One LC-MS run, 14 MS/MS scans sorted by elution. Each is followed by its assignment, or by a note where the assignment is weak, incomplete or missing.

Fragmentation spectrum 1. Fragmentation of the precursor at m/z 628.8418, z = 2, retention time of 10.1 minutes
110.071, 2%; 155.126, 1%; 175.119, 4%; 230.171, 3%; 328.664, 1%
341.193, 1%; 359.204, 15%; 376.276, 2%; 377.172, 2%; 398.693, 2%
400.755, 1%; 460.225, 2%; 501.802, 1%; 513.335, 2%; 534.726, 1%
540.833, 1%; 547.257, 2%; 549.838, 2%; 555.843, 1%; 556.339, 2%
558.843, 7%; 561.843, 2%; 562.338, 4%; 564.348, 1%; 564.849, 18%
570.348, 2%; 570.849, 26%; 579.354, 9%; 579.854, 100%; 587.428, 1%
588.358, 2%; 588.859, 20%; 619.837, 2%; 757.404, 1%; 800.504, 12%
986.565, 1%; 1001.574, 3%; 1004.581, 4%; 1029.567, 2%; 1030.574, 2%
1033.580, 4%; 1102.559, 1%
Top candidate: (+229.16)-K(+229.16)GSS(+79.97)PSR
P(correct): 0.85
Mods: a TMT 6/10/11-plex tag on the N-terminus, a TMT 6/10/11-plex tag on K1 and phosphorylation on S4
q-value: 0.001
Fragment annotation:
| m/z | ion |
|---|---|
| 175.119 | y1 |
| 230.171 | cleaved tag |
| 341.193 | y3-H2O |
| 359.204 | y3 |
| 400.755 | b4-H3PO4++ |
| 579.854 | prec-H3PO4++ |
| 587.428 | b1 |
| 619.837 | prec-H2O++ |
| 800.504 | b4-H3PO4 |

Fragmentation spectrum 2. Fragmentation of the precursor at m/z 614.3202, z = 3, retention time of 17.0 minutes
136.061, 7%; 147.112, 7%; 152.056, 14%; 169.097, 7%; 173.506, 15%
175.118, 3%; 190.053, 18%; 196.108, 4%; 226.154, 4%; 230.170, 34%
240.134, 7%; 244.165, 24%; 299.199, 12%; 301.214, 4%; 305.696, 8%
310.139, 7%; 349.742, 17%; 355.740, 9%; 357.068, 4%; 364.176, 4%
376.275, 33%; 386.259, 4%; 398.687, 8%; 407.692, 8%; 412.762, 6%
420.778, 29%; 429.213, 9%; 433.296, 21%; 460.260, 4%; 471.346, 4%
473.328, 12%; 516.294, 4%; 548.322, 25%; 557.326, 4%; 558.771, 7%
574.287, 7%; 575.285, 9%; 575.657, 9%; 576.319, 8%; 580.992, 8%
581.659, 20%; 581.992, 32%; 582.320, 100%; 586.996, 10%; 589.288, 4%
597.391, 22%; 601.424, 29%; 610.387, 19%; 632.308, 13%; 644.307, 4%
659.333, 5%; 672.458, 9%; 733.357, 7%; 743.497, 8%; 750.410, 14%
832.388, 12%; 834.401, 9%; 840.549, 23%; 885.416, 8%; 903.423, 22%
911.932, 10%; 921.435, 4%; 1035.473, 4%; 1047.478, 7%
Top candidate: unassigned

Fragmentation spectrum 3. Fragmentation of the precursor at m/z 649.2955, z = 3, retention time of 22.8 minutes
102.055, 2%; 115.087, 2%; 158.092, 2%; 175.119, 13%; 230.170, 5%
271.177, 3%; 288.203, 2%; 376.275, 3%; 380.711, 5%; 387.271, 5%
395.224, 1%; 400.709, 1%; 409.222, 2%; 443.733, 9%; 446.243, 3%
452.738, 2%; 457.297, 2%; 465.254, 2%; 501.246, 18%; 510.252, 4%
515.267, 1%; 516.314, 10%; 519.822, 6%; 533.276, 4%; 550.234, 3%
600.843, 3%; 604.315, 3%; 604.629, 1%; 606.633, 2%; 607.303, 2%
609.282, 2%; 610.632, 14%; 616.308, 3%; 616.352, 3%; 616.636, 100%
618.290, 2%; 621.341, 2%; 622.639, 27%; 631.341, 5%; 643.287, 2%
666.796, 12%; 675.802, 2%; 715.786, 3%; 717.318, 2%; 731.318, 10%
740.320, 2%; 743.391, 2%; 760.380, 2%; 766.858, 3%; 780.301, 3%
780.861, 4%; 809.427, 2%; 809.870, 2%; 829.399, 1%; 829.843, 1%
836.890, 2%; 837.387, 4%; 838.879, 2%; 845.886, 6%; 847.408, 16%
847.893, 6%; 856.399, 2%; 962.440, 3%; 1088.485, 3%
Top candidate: (+229.16)-SESARGS(+79.97)DSEDEVLR
P(correct): 0.99
Mods: a TMT 6/10/11-plex tag on the N-terminus and phosphorylation on S7
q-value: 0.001
Fragment annotation:
| m/z | ion |
|---|---|
| 102.055 | immonium E |
| 158.092 | y1-NH3 |
| 175.119 | y1 |
| 230.170 | cleaved tag |
| 271.177 | y2-NH3 |
| 288.203 | y2 |
| 380.711 | b5++ |
| 387.271 | y3 |
| 400.709 | b6-NH3++ |
| 409.222 | b6++ |
| 443.733 | b7-H3PO4++ |
| 446.243 | b2 |
| 501.246 | b8-H3PO4++ |
| 515.267 | b3-H2O |
| 516.314 | y4 |
| 533.276 | b3 |
| 550.234 | b8++ |
| 604.315 | b4 |
| 609.282 | b10-H3PO4++ |
| 616.636 | prec-H3PO4+++ |
| 631.341 | y5 |
| 643.287 | prec-H2O+++ |
| 666.796 | b11-H3PO4++ |
| 715.786 | b11++ |
| 731.318 | b12-H3PO4++ |
| 743.391 | b5-NH3 |
| 760.380 | y6 |
| 780.301 | b12++ |
| 829.399 | y7-H2O |
| 829.843 | b13++ |
| 837.387 | b14-H3PO4++ |
| 847.408 | y7 |
| 962.440 | y8 |
| 1088.485 | y10-H3PO4 |

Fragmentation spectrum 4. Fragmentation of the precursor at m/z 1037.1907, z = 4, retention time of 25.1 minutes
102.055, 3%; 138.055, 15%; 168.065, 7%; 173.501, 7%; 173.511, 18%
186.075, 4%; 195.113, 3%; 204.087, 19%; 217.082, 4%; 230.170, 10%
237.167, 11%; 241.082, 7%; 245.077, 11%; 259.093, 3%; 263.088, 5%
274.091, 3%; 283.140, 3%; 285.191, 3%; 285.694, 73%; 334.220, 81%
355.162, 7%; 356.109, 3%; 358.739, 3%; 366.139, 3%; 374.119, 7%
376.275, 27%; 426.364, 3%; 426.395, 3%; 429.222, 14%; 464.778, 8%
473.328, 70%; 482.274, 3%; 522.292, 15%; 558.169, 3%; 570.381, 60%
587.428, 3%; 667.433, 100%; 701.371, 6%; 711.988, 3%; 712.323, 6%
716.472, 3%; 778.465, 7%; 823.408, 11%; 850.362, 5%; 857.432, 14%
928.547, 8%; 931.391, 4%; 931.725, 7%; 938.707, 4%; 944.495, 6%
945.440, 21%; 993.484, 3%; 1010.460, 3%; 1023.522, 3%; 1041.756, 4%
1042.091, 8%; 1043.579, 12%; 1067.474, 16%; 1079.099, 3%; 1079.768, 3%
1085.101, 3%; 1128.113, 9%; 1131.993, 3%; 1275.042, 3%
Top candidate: (+229.16)-K(+229.16)EPDDSRDEDEDEDES(+79.97)SEEDSEDEEPPPK(+229.16)
P(correct): 0.30
Other contenders: (+229.16)-K(+229.16)EPDDSRDEDEDEDESS(+79.97)EEDSEDEEPPPK(+229.16) 0.30; (+229.16)-K(+229.16)EPDDSRDEDEDEDESSEEDS(+79.97)EDEEPPPK(+229.16) 0.30
The doubt is over which residue is modified.
Fragment annotation, taking the likeliest candidate:
| m/z | ion |
|---|---|
| 102.055 | immonium E |
| 195.113 | internal-PP |
| 217.082 | internal-SE |
| 230.170 | cleaved tag |
| 237.167 | y2++ |
| 241.082 | internal-EE-H2O |
| 245.077 | internal-DE |
| 259.093 | internal-EE |
| 285.694 | y3++ |
| 334.220 | y4++ |
| 356.109 | internal-EDE-H2O |
| 358.739 | b2++ |
| 374.119 | internal-EDE |
| 376.275 | y1 |
| 464.778 | b4++ |
| 473.328 | y2 |
| 522.292 | b5++ |
| 570.381 | y3 |
| 587.428 | b1 |
| 667.433 | y4 |
| 701.371 | b8++ |
| 711.988 | b14+++ |
| 712.323 | b14+++ isotope |
| 716.472 | b2 |
| 778.465 | y5-H2O |
| 823.408 | b10++ |
| 928.547 | b4 |
| 945.440 | b12++ |
| 1023.522 | y7-NH3 |
| 1043.579 | b5 |
| 1067.474 | b14++ |
| 1131.993 | b15++ |

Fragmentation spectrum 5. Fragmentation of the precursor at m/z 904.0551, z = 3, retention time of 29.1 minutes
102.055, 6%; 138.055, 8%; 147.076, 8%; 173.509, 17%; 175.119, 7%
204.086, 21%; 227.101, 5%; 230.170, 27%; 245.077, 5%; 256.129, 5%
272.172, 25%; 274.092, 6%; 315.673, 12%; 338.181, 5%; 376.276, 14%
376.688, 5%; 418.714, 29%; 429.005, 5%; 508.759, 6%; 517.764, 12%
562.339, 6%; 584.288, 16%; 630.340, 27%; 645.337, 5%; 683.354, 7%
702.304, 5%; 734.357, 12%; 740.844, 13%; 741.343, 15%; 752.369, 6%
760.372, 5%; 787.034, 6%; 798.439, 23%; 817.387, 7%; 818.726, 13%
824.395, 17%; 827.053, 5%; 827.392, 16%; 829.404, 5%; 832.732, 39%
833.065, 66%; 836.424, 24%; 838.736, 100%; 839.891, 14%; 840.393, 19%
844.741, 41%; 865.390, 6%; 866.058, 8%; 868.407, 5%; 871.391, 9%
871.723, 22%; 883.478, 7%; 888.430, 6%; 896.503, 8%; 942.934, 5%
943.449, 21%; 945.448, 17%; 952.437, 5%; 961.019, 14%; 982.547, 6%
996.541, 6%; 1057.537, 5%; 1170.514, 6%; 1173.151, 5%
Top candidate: (+229.16)-ERDHS(+79.97)PTPSVFNS(+79.97)DEERYR
P(correct): 0.50
Other contenders: (+229.16)-ERDHS(+79.97)PTPS(+79.97)VFNSDEERYR 0.35
The doubt is over which residue is modified.
Fragment annotation, taking the likeliest candidate:
| m/z | ion |
|---|---|
| 102.055 | immonium E |
| 175.119 | y1 |
| 230.170 | cleaved tag |
| 315.673 | b3++ |
| 338.181 | y2 |
| 376.688 | y5++ |
| 418.714 | b5-H3PO4++ |
| 517.764 | b7-H3PO4++ |
| 630.340 | b3 |
| 734.357 | y5-H2O |
| 740.844 | y12-H3PO4++ |
| 741.343 | y12-H3PO4++ isotope |
| 752.369 | y5 |
| 836.424 | b5-H3PO4 |
| 839.891 | y14-H3PO4++ |
| 840.393 | y14-H3PO4++ isotope |
| 871.391 | prec-H3PO4+++ |
| 871.723 | prec-H3PO4+++ isotope |

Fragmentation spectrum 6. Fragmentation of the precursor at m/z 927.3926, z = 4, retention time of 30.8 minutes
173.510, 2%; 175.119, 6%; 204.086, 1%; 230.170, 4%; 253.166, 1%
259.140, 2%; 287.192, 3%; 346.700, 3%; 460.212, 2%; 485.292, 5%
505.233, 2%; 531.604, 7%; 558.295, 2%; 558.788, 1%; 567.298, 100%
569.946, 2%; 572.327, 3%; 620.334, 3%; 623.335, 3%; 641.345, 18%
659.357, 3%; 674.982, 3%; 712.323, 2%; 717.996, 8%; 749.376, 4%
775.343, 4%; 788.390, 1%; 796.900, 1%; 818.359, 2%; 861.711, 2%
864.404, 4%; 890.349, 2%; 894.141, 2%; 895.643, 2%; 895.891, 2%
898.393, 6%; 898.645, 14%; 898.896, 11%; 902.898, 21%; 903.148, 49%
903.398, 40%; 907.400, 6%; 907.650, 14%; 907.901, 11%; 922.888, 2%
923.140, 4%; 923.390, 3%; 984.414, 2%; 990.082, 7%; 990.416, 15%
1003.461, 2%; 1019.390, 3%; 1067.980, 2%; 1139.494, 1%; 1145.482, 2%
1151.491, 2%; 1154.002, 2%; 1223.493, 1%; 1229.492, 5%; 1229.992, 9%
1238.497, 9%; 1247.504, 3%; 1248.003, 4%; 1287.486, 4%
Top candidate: (+229.16)-GPTSS(+79.97)PC(+57.02)EEEGDEGEEDRTSDLRDEASSVTR
P(correct): 0.90
Mods: a TMT 6/10/11-plex tag on the N-terminus, phosphorylation on S5 and carbamidomethylation on C7
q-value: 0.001
Fragment annotation:
| m/z | ion |
|---|---|
| 175.119 | y1 |
| 230.170 | cleaved tag |
| 259.140 | y2-NH3 |
| 287.192 | b1 |
| 460.212 | internal-DRTS |
| 485.292 | b3 |
| 531.604 | y14+++ |
| 558.295 | y10-H2O++ |
| 558.788 | y10-NH3++ |
| 567.298 | y10++ |
| 569.946 | y15+++ |
| 572.327 | b4 |
| 620.334 | y6 |
| 641.345 | b5-H3PO4 |
| 674.982 | y18+++ |
| 717.996 | y19+++ |
| 749.376 | y7 |
| 775.343 | y21+++ |
| 788.390 | y14-NH3++ |
| 796.900 | y14++ |
| 818.359 | y22+++ |
| 864.404 | y8 |
| 902.898 | prec-H3PO4++++ |
| 903.148 | prec-H3PO4++++ isotope |
| 903.398 | prec-H3PO4++++ 2nd isotope |
| 922.888 | prec-H2O++++ |
| 923.140 | prec-NH3++++ |
| 923.390 | prec-NH3++++ isotope |
| 990.082 | y26+++ |
| 990.416 | y26+++ isotope |
| 1067.980 | y19-NH3++ |
| 1154.002 | y21-NH3++ |
| 1238.497 | b21-H3PO4++ |
| 1287.486 | b21++ |

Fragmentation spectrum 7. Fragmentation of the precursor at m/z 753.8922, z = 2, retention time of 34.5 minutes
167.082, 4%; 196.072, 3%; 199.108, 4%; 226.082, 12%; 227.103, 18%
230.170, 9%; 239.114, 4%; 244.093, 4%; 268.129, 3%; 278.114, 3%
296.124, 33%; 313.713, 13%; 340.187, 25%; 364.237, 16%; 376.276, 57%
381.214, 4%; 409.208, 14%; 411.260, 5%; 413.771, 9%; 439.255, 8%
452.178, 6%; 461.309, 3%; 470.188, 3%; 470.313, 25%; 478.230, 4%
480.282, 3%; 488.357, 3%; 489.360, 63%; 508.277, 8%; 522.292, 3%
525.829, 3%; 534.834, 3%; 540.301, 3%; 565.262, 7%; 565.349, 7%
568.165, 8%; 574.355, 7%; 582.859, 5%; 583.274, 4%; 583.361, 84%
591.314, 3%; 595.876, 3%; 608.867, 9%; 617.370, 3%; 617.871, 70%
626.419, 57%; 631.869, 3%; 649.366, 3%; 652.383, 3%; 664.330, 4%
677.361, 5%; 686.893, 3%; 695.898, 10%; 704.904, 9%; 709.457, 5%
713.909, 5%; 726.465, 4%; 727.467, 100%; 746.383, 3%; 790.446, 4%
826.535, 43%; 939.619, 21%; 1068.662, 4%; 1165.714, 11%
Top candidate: unknown

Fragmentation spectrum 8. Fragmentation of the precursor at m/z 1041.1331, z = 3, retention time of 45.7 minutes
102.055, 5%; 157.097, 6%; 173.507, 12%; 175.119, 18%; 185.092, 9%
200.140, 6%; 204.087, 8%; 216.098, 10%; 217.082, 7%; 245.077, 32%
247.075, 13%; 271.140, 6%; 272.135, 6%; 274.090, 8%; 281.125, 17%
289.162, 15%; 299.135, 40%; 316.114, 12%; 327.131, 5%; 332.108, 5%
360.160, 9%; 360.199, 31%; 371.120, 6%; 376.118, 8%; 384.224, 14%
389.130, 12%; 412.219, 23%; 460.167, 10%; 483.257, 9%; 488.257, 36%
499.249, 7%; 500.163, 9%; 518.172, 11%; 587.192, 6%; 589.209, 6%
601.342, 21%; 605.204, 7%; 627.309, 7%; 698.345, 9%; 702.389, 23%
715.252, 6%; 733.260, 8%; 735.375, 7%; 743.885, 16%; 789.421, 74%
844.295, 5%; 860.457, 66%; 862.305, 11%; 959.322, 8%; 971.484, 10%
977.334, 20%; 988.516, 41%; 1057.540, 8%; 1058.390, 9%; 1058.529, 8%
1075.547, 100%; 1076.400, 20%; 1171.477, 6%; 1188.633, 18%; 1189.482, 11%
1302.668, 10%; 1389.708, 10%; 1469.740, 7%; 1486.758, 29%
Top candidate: no reliable match

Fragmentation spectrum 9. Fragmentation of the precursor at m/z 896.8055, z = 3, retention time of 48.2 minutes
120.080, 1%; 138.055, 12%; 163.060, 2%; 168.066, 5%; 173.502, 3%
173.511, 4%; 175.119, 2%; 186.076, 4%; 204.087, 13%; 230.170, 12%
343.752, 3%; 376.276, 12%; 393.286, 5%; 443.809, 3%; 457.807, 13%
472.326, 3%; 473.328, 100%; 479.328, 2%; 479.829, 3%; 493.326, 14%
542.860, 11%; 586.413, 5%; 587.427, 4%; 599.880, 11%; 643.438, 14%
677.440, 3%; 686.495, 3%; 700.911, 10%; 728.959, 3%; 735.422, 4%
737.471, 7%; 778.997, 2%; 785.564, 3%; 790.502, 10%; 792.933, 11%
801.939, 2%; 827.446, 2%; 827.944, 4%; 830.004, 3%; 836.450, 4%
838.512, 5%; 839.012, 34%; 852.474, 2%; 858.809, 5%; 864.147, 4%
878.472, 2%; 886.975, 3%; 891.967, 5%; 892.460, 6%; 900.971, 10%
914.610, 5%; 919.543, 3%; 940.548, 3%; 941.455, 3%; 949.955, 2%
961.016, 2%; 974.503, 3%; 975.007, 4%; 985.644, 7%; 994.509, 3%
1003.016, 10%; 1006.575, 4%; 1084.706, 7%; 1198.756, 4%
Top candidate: (+229.16)-K(+229.16)VVEAVNSDS(+79.97)DSEFGIPK(+229.16)
P(correct): 0.95
Mods: a TMT 6/10/11-plex tag on the N-terminus, a TMT 6/10/11-plex tag on K1, phosphorylation on S10 and a TMT 6/10/11-plex tag on K18
Fragment annotation:
| m/z | ion |
|---|---|
| 120.080 | immonium F |
| 230.170 | cleaved tag |
| 343.752 | b2++ |
| 376.276 | y1 |
| 393.286 | b3++ |
| 457.807 | b4++ |
| 473.328 | y2 |
| 493.326 | b5++ |
| 542.860 | b6++ |
| 586.413 | y3 |
| 587.427 | b1 |
| 599.880 | b7++ |
| 643.438 | y4 |
| 686.495 | b2 |
| 700.911 | b9++ |
| 735.422 | b10-H3PO4++ |
| 785.564 | b3 |
| 790.502 | y5 |
| 792.933 | b11-H3PO4++ |
| 836.450 | b12-H3PO4++ |
| 864.147 | prec-H3PO4+++ |
| 900.971 | b13-H3PO4++ |
| 914.610 | b4 |
| 919.543 | y6 |
| 941.455 | b13-NH3++ |
| 949.955 | b13++ |
| 974.503 | b14-H3PO4++ |
| 975.007 | b14-H3PO4++ isotope |
| 985.644 | b5 |
| 1003.016 | b15-H3PO4++ |
| 1006.575 | y7 |
| 1084.706 | b6 |
| 1198.756 | b7 |

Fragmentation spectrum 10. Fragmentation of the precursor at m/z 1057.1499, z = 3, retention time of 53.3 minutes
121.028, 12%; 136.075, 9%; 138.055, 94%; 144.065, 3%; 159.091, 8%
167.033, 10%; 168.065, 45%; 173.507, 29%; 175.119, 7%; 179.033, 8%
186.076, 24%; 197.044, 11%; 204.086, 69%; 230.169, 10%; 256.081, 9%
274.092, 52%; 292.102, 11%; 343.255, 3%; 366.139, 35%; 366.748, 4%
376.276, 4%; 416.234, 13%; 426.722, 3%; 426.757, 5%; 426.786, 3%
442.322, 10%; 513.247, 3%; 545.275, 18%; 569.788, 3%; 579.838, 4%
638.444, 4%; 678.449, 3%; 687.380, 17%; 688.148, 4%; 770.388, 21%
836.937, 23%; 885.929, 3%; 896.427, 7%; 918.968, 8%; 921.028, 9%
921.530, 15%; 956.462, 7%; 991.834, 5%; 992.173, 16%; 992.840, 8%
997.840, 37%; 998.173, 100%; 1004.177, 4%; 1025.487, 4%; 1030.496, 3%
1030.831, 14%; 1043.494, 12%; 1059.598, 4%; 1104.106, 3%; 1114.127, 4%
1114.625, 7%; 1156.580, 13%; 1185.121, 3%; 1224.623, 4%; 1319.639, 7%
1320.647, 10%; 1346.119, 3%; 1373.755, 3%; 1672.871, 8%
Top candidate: (+229.16)-ADEPQWSLY(+79.97)PSDSQVS(+79.97)EEVK(+229.16)TR
P(correct): 0.55
Other contenders: (+229.16)-ADEPQWS(+79.97)LYPSDSQVS(+79.97)EEVK(+229.16)TR 0.10; (+229.16)-ADEPQWSLY(+79.97)PSDSQVSEEVK(+229.16)T(+79.97)R 0.10
The doubt is over which residue is modified.
Fragment annotation, taking the likeliest candidate:
| m/z | ion |
|---|---|
| 136.075 | immonium Y |
| 159.091 | immonium W |
| 175.119 | y1 |
| 230.169 | cleaved tag |
| 366.748 | y4++ |
| 416.234 | b2 |
| 545.275 | b3 |
| 579.838 | y8-H3PO4++ |
| 687.380 | y10-H3PO4++ |
| 770.388 | b5 |
| 836.937 | y13-H3PO4++ |
| 885.929 | y13++ |
| 956.462 | b6 |
| 1025.487 | b7-H2O |
| 1043.494 | b7 |
| 1059.598 | y7-H3PO4 |
| 1156.580 | b8 |
| 1373.755 | y10-H3PO4 |
| 1672.871 | y13-H3PO4 |

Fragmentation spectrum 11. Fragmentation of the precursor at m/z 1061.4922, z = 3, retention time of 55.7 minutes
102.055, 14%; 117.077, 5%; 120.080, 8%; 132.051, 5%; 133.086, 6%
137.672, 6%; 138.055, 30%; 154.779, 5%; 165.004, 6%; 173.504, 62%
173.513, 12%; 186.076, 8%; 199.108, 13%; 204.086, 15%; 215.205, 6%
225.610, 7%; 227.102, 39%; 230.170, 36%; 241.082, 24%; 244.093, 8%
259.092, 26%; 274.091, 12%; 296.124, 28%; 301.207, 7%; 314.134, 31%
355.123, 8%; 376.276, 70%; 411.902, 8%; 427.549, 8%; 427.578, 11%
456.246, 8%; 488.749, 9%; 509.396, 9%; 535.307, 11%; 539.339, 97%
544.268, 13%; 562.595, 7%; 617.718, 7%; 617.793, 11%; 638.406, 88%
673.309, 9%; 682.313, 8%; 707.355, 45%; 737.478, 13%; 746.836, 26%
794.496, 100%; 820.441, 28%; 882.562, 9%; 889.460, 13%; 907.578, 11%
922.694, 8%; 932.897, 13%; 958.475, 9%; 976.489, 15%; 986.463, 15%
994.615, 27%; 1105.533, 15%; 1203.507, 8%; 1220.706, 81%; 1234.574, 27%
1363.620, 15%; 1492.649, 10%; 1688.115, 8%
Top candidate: (+229.16)-AAYGDLS(+79.97)SEEEEENEPESLGVVYK(+229.16)
P(correct): 0.80
Other contenders: (+229.16)-AAYGDLSS(+79.97)EEEEENEPESLGVVYK(+229.16) 0.15
The doubt is over which residue is modified.
Fragment annotation, taking the likeliest candidate:
| m/z | ion |
|---|---|
| 102.055 | immonium E |
| 199.108 | internal-EP-CO |
| 227.102 | internal-EP |
| 230.170 | cleaved tag |
| 241.082 | internal-EE-H2O |
| 244.093 | internal-EN |
| 259.092 | internal-EE |
| 296.124 | internal-PES-H2O |
| 301.207 | b1 |
| 314.134 | internal-PES |
| 376.276 | y1 |
| 535.307 | b3 |
| 539.339 | y2 |
| 638.406 | y3 |
| 707.355 | b5 |
| 737.478 | y4 |
| 794.496 | y5 |
| 820.441 | b6 |
| 889.460 | b7-H3PO4 |
| 907.578 | y6 |
| 976.489 | b8-H3PO4 |
| 994.615 | y7 |
| 1105.533 | b9-H3PO4 |
| 1203.507 | b9 |
| 1220.706 | y9 |
| 1234.574 | b10-H3PO4 |
| 1363.620 | b11-H3PO4 |

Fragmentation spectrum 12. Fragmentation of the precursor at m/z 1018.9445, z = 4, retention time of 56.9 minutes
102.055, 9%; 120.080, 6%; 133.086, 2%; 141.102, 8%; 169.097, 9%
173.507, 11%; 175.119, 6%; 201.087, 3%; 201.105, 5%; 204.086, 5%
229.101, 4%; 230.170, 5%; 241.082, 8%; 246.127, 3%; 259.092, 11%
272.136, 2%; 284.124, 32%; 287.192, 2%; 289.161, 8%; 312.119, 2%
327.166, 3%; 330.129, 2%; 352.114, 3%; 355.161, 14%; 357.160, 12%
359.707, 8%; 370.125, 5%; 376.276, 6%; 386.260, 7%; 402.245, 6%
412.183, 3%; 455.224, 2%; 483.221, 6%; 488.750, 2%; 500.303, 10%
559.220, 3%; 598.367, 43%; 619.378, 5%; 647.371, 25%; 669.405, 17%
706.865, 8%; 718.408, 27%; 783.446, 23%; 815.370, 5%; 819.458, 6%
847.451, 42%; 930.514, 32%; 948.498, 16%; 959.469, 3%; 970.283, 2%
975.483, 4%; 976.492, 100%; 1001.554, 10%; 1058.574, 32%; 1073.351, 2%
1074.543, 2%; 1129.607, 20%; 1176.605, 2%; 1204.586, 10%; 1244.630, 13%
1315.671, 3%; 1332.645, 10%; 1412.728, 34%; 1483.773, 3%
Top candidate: (+229.16)-GVNFAEEPMQSDS(+79.97)EDGEEEEAAPADAGAFNAPVINR
P(correct): 0.50
Other contenders: (+229.16)-GVNFAEEPMQS(+79.97)DSEDGEEEEAAPADAGAFNAPVINR 0.45
The doubt is over which residue is modified.
Fragment annotation, taking the likeliest candidate:
| m/z | ion |
|---|---|
| 102.055 | immonium E |
| 120.080 | immonium F |
| 141.102 | internal-AP-CO |
| 169.097 | internal-AP |
| 175.119 | y1 |
| 201.087 | internal-AE |
| 201.105 | internal-PM-CO |
| 229.101 | internal-PM |
| 230.170 | cleaved tag |
| 241.082 | internal-EE-H2O |
| 259.092 | internal-EE |
| 272.136 | y2-NH3 |
| 284.124 | internal-PAD |
| 287.192 | b1 |
| 289.161 | y2 |
| 312.119 | internal-AEE-H2O |
| 330.129 | internal-AEE |
| 355.161 | internal-APAD |
| 357.160 | internal-PMQ |
| 386.260 | b2 |
| 402.245 | y3 |
| 412.183 | internal-PADAG |
| 483.221 | internal-PADAGA |
| 500.303 | b3 |
| 559.220 | internal-PMQSD |
| 598.367 | y5 |
| 619.378 | a4 |
| 647.371 | b4 |
| 669.405 | y6 |
| 706.865 | y14++ |
| 718.408 | b5 |
| 783.446 | y7 |
| 819.458 | a6 |
| 847.451 | b6 |
| 930.514 | y8 |
| 948.498 | a7 |
| 959.469 | b7-NH3 |
| 976.492 | b7 |
| 1001.554 | y9 |
| 1058.574 | y10 |
| 1129.607 | y11 |
| 1204.586 | b9 |
| 1244.630 | y12 |
| 1315.671 | y13 |
| 1332.645 | b10 |
| 1412.728 | y14 |
| 1483.773 | y15 |

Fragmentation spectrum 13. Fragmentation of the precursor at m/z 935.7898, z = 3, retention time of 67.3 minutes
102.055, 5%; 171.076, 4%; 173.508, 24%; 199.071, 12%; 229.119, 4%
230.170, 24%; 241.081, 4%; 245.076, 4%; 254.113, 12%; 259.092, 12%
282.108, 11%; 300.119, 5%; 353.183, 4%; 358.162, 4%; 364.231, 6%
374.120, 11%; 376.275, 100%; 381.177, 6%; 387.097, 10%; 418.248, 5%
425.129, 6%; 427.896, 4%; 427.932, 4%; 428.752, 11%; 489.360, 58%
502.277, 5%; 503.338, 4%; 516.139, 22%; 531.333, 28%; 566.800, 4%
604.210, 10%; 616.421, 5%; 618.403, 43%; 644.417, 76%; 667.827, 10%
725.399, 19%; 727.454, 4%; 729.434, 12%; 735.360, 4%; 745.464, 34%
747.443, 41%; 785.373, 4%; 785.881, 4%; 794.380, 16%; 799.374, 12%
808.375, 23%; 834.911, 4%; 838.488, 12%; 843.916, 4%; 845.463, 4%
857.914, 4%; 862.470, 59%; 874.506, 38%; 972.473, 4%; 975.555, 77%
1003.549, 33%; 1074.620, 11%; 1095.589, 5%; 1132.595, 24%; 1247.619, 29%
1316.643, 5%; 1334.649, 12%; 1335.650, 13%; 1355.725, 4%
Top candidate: (+229.16)-TSLITEEEDSTS(+79.97)EVLDEELK(+229.16)
P(correct): 0.80
Other contenders: (+229.16)-TSLITEEEDST(+79.97)SEVLDEELK(+229.16) 0.20
The doubt is over which residue is modified.
Fragment annotation, taking the likeliest candidate:
| m/z | ion |
|---|---|
| 102.055 | immonium E |
| 229.119 | internal-EV |
| 230.170 | cleaved tag |
| 241.081 | internal-EE-H2O |
| 245.076 | internal-ED |
| 259.092 | internal-EE |
| 358.162 | internal-LDE |
| 374.120 | internal-EED |
| 376.275 | y1 |
| 418.248 | b2 |
| 489.360 | y2 |
| 503.338 | a3 |
| 531.333 | b3 |
| 616.421 | a4 |
| 618.403 | y3 |
| 644.417 | b4 |
| 727.454 | b5-H2O |
| 729.434 | y4-H2O |
| 745.464 | b5 |
| 747.443 | y4 |
| 862.470 | y5 |
| 874.506 | b6 |
| 975.555 | y6 |
| 1003.549 | b7 |
| 1074.620 | y7 |
| 1132.595 | b8 |
| 1247.619 | b9 |
| 1316.643 | b10-H2O |
| 1334.649 | b10 |
| 1335.650 | b10 isotope |

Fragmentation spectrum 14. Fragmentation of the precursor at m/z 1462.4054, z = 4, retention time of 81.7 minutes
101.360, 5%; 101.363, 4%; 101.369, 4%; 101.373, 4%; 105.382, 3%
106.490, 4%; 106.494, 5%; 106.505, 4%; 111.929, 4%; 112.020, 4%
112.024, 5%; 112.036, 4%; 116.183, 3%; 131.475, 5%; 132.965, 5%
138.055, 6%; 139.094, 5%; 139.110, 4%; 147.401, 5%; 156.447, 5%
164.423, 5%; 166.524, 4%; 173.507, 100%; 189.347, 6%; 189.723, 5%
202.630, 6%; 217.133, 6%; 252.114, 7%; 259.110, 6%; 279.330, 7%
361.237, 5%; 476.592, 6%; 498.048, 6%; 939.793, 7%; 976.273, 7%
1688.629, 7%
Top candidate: unidentified

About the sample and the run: Sample from Homo sapiens. SDS lysis of frozen tumour tissue, pooling per subgroup, trypsin digestion, TMT 4-plex labelling, basic pH RP fractionation into 12 fractions, TiO2 phosphopeptide enrichment; nanoLC-MS/MS on Orbitrap Fusion/Velos, HCD, data-dependent. Protease: trypsin. Fragmented by HCD.